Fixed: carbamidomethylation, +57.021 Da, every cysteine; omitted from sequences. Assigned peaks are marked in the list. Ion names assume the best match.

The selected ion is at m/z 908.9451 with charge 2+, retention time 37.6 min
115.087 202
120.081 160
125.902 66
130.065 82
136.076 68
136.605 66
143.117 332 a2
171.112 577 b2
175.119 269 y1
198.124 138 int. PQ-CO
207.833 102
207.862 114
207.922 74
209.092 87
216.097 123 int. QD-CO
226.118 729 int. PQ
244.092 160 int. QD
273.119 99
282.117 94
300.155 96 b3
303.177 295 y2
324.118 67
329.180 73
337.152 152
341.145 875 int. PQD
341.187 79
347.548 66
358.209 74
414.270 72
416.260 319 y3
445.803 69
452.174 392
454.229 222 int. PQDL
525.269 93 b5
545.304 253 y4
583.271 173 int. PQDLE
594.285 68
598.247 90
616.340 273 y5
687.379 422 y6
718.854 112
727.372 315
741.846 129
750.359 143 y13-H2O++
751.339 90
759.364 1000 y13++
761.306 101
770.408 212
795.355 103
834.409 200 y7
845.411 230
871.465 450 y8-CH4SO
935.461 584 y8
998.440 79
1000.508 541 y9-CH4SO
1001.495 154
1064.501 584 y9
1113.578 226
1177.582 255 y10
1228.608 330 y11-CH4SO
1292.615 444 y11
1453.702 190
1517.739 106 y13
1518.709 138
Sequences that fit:
- VAEPQDLETM[+15.9949]AAELQR (prob. 0.99)
Modified residues: oxidation on M10
Formula: C75H125N21O29S
Calculated monoisotopic mass: 1815.8673 Da
Error: +4.6 ppm

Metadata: Digestion was done with trypsin. Data were collected with HCD fragmentation on Q Exactive.